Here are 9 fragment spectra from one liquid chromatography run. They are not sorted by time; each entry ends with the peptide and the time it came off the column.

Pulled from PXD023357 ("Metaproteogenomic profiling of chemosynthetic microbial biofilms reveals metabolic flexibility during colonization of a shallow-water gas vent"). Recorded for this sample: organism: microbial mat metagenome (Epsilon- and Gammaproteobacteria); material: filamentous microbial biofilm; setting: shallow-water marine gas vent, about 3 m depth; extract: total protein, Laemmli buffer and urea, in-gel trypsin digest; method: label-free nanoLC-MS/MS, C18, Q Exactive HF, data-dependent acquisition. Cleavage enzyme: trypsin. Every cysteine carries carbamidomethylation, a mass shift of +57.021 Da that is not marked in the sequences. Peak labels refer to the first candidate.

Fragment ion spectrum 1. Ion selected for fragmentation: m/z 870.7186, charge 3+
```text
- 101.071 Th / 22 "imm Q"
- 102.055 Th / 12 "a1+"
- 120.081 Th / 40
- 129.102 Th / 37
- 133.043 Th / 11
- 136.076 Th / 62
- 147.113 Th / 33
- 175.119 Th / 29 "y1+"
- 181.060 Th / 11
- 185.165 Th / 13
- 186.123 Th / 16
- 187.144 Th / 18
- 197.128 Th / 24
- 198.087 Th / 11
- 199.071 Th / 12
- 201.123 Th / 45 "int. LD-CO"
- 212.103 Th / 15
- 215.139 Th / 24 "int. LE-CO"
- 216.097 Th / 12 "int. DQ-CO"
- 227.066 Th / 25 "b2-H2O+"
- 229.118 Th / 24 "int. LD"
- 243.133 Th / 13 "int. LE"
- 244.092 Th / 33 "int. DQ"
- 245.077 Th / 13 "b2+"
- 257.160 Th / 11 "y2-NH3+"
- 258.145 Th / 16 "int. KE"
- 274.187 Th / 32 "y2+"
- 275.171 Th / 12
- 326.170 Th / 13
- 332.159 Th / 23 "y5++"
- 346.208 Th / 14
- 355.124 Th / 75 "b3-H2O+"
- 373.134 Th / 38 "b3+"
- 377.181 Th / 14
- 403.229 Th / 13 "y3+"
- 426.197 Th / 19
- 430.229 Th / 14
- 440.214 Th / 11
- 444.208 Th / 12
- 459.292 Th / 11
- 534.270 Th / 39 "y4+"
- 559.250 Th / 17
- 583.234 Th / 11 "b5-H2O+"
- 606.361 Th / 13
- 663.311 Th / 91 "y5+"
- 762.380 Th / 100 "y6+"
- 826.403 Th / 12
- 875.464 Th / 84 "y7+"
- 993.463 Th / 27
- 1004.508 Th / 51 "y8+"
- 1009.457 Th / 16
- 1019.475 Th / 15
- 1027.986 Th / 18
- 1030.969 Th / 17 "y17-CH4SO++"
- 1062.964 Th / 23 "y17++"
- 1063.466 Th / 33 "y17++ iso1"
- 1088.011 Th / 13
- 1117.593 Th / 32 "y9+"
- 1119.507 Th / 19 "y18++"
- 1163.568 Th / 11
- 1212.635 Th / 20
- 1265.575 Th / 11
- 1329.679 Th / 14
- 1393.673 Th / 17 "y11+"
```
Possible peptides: {"EDQLDDEDKEEM(ox)LELVEMEVR": 0.99}
tR = 129.4 min

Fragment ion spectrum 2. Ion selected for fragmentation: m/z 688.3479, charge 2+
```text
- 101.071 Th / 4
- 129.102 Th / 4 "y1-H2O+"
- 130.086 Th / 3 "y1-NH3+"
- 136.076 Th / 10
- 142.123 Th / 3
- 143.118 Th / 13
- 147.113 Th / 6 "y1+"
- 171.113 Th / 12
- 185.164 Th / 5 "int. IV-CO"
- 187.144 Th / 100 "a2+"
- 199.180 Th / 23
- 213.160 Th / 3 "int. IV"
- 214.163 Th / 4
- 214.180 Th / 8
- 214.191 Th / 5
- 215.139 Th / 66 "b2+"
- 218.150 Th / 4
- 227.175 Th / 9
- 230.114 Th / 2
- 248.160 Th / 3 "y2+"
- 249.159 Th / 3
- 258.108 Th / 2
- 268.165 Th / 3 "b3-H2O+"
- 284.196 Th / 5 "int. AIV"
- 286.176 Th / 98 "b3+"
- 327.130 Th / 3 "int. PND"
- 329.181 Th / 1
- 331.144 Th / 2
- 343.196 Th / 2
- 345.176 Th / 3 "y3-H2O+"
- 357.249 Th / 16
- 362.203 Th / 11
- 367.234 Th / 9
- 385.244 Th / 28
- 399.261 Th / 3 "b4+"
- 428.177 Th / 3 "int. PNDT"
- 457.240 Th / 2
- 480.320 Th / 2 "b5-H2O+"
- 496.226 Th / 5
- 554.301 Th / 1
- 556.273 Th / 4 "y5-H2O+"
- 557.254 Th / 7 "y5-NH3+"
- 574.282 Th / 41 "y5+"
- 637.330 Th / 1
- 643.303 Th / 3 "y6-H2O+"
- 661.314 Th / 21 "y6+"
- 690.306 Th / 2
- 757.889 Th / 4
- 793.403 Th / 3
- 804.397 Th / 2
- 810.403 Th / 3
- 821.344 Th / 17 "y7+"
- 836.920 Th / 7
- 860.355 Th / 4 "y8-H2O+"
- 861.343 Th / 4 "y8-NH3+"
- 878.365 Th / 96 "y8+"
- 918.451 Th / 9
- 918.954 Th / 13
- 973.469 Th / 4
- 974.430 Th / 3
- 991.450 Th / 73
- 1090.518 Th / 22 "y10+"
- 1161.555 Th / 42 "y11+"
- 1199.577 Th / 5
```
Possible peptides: {"TIAIVGCSPNDTK": 0.98}
tR = 70.9 min

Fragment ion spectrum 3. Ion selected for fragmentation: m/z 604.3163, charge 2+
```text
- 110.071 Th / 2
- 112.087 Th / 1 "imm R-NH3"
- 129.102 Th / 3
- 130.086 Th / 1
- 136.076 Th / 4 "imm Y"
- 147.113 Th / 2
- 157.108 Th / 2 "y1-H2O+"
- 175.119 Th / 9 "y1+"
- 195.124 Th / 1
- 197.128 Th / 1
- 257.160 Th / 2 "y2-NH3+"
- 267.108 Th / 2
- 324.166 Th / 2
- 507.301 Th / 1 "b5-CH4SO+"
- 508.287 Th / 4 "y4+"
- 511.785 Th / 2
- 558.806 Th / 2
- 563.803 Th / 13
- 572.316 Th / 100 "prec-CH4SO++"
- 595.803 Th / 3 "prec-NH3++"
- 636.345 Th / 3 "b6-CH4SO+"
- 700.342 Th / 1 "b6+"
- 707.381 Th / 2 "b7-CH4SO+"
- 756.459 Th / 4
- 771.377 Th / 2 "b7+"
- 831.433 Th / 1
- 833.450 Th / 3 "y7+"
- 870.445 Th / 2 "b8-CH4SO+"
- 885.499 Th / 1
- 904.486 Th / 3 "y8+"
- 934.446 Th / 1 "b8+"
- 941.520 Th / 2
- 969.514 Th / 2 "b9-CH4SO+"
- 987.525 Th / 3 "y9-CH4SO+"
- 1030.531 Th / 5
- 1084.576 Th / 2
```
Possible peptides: {"RM(ox)APVEAYVR": 0.99}
tR = 53.4 min

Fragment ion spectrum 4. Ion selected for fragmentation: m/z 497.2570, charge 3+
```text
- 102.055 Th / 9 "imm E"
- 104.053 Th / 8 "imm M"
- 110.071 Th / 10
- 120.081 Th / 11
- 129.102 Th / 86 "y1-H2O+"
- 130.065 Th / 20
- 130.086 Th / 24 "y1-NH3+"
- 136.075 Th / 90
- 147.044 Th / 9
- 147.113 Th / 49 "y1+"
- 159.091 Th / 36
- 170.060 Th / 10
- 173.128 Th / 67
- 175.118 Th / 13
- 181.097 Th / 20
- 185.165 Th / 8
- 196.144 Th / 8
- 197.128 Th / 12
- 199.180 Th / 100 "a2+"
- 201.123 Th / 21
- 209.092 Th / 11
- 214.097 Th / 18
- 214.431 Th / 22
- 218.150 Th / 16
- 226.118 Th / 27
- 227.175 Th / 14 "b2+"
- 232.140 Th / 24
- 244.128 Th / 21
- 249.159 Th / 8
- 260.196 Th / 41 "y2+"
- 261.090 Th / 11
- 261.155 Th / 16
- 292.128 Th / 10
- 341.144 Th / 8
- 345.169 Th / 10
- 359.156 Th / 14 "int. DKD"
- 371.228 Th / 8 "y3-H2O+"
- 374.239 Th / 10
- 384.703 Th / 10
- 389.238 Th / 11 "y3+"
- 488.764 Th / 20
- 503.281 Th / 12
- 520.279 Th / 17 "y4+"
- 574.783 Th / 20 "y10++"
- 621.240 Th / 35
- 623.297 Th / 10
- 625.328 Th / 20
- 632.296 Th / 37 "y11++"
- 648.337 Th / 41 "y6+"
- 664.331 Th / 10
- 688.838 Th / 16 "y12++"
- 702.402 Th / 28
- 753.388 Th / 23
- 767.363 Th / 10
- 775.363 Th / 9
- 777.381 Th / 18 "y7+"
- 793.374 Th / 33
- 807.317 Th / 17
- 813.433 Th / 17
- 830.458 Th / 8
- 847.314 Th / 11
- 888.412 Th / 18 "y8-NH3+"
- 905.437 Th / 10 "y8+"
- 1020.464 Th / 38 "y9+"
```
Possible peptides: {"LIDKDQEGAMELK": 0.99}
tR = 62.6 min

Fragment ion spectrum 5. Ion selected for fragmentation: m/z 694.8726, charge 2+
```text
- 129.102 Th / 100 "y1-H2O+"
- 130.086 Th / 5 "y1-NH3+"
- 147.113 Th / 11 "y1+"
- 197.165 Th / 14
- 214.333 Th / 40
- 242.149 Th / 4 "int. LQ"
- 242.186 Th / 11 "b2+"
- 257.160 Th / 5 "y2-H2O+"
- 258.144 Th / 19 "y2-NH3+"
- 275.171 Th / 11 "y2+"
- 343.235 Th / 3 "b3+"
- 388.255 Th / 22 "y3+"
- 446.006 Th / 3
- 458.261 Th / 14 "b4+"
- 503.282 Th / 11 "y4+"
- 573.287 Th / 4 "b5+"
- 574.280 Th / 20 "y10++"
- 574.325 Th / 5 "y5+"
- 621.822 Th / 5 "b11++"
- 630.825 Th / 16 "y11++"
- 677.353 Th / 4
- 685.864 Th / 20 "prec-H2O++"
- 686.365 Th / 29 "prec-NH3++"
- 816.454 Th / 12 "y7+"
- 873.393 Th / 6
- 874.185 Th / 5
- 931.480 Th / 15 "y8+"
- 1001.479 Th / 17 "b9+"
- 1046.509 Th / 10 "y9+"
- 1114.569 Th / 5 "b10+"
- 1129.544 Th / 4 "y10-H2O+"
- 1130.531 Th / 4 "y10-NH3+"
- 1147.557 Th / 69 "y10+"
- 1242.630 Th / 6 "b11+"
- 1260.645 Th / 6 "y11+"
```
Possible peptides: {"KITDDNKADLQK": 0.99}
tR = 33.4 min

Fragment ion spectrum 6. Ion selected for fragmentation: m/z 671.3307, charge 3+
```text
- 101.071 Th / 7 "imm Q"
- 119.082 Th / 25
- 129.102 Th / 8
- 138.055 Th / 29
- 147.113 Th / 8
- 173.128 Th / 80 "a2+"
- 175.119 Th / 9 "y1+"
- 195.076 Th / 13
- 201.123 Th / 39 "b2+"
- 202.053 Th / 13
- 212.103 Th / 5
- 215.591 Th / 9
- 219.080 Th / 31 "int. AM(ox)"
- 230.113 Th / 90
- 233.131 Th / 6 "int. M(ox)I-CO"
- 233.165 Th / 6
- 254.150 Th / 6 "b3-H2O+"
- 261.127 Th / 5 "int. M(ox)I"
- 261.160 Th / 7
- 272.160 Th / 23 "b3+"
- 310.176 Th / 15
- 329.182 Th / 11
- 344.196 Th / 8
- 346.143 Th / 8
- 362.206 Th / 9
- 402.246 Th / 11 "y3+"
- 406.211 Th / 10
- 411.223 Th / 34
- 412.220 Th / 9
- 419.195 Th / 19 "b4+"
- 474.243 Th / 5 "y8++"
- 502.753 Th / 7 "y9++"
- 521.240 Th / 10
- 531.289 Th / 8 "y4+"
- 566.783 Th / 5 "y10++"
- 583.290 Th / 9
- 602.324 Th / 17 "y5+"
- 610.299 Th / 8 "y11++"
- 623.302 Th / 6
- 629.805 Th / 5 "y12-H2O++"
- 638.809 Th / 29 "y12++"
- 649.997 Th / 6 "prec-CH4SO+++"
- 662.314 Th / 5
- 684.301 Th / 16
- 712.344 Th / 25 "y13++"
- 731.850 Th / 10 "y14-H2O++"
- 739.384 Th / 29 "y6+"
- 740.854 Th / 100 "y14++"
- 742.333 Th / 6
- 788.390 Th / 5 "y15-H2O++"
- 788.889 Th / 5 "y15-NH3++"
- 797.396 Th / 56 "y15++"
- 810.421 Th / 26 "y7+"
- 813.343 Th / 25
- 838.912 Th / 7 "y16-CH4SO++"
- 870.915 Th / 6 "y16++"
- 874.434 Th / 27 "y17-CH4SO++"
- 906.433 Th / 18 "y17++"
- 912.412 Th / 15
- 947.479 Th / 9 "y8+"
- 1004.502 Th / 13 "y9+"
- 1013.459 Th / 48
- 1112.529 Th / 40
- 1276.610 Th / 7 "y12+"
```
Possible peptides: {"TVAM(ox)IGFGSQGHAHAENLR": 0.99}
tR = 66.8 min

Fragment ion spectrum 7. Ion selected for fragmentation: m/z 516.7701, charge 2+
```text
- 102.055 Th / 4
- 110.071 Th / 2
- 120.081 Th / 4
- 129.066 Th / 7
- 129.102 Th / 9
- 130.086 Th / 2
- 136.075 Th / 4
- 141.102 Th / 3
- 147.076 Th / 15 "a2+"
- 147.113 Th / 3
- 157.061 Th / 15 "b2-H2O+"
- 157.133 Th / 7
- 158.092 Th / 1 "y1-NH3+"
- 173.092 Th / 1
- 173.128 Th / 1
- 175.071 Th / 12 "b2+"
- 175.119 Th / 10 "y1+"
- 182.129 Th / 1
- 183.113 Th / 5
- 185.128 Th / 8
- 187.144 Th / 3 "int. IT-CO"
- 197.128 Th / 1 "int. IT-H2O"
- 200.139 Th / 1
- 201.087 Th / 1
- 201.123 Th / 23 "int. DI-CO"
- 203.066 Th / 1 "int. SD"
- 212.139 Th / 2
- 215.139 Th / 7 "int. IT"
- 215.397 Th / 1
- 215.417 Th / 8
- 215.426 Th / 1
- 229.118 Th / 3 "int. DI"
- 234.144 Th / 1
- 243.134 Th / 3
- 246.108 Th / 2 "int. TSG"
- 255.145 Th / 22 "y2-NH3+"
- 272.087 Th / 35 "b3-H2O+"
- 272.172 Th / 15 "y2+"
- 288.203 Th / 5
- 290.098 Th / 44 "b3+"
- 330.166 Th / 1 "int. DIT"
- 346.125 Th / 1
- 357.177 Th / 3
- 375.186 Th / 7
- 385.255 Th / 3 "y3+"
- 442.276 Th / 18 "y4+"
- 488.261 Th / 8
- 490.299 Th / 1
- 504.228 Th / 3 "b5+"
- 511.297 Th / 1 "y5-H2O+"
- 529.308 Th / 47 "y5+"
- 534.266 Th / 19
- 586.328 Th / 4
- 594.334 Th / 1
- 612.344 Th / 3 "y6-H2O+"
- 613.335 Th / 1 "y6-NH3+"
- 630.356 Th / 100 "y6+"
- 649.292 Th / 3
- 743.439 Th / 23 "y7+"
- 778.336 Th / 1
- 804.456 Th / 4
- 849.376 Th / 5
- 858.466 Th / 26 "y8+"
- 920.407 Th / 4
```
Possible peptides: {"SSDITSGLPR": 0.99}
tR = 64.4 min

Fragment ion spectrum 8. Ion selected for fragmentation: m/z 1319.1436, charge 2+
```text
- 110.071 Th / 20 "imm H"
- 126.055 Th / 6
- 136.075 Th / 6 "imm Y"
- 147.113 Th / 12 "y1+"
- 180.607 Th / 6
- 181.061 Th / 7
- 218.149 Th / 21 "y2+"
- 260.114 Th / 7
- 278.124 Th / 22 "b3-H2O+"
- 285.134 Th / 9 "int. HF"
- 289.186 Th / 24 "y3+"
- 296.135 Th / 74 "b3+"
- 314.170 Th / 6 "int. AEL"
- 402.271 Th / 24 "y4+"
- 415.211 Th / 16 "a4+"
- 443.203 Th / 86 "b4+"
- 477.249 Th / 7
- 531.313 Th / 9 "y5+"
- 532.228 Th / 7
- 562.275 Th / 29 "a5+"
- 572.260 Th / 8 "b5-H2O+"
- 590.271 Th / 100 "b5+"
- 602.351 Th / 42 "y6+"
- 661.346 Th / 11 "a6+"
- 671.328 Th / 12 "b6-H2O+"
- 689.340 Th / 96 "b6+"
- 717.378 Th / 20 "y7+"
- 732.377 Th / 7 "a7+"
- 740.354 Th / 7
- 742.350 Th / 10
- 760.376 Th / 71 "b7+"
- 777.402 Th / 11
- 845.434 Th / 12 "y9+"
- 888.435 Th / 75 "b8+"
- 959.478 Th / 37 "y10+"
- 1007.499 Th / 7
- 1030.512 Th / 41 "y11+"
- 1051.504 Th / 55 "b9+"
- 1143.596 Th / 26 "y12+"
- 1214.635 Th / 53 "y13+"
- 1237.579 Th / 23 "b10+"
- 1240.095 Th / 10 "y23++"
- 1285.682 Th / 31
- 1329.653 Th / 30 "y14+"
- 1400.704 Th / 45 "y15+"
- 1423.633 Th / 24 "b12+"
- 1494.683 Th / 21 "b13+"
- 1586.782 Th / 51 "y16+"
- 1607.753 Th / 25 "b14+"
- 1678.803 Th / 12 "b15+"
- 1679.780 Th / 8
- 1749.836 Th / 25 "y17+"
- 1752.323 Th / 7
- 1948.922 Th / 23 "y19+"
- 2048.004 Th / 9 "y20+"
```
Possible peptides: {"ASHFFVAQYWADALANGADAELAAK": 0.99}
tR = 152.3 min

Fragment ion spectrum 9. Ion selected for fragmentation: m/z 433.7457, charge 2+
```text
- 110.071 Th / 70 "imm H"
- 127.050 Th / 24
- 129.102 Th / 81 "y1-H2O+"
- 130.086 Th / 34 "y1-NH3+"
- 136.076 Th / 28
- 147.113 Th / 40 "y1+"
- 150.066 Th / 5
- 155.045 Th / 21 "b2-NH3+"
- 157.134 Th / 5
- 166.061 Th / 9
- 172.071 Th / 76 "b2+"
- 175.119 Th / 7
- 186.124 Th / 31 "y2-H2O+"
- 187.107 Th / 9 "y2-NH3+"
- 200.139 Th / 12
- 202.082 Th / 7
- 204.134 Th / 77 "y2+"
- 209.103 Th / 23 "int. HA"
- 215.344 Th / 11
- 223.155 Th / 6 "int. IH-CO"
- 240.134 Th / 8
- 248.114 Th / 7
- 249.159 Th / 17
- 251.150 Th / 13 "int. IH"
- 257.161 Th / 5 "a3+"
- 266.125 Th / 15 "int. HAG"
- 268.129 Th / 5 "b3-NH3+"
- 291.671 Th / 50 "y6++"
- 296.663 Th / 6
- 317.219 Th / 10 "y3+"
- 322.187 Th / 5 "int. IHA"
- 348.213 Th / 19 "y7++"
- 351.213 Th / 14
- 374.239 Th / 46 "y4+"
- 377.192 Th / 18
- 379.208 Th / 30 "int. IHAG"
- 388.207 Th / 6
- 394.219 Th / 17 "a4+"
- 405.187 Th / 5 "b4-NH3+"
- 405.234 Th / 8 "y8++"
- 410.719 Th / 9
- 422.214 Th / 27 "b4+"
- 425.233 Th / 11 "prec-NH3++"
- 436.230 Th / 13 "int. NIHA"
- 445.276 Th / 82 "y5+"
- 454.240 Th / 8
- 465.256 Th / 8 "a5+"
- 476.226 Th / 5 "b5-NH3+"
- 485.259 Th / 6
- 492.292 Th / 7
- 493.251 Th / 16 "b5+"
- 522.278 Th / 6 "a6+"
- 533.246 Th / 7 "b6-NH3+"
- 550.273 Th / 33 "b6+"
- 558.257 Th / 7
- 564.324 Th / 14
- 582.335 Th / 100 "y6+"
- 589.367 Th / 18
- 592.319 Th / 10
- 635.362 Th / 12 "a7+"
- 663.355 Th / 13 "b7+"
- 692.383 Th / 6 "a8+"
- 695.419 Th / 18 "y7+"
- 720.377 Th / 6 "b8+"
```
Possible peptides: {"GNIHAGIGK": 0.99}
tR = 34.6 min